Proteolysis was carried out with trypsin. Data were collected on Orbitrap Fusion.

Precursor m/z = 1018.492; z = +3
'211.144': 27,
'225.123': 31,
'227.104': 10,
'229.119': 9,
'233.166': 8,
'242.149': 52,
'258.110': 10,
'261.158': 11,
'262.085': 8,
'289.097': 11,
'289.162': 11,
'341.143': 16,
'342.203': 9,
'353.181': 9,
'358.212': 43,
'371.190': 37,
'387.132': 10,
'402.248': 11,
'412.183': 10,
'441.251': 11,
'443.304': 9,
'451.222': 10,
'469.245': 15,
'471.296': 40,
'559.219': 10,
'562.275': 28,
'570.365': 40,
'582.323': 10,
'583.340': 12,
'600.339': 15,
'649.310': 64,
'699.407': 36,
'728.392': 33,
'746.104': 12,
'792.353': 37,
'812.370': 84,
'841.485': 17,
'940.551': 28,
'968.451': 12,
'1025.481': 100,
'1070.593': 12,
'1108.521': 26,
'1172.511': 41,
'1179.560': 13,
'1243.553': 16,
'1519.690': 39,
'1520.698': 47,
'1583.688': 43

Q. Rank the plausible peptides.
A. LQEPIFLVEIQC(+57.02)PENAM(+15.99)GGVYSC(+57.02)LNR
Conf.: 0.99

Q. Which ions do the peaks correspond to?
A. [(1025.481, "y9"), (812.370, "y6"), (649.310, "y5"), (242.149, "b2"), (1520.698, "y14-64+i"), (358.212, "PIF internal"), (1583.688, "y14"), (1172.511, "y10"), (570.365, "PIFLV internal"), (471.296, "PIFL internal"), (1519.690, "y14-64"), (371.190, "b3"), (792.353, "y14^2"), (699.407, "PIFLVE internal"), (728.392, "b6"), (225.123, "b2-17"), (562.275, "y4"), (940.551, "b8"), (211.144, "PI internal"), (1108.521, "y10-64"), (841.485, "b7"), (1243.553, "y11"), (341.143, "PEN internal"), (1179.560, "y11-64"), (968.451, "y8"), (261.158, "IF internal"), (289.162, "y2"), (402.248, "y3"), (289.097, "QC(+57.02) internal"), (412.183, "PENA internal"), (559.219, "PENAM(+15.99) internal"), (387.132, "C(+57.02)PE internal"), (227.104, "EP internal"), (258.110, "QE internal"), (451.222, "b4-17"), (229.119, "VE internal"), (353.181, "b3-18"), (342.203, "LVE internal"), (262.085, "M(+15.99)GG internal"), (233.166, "IF-28 internal")]

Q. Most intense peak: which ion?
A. The signal at m/z 1025.481 corresponds to y9, namely the last 9 residues (GGVYSCLNR), charge 1+.

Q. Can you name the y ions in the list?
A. y2, y3, y4, y5, y6, y8, y9, y10, y11 and y14.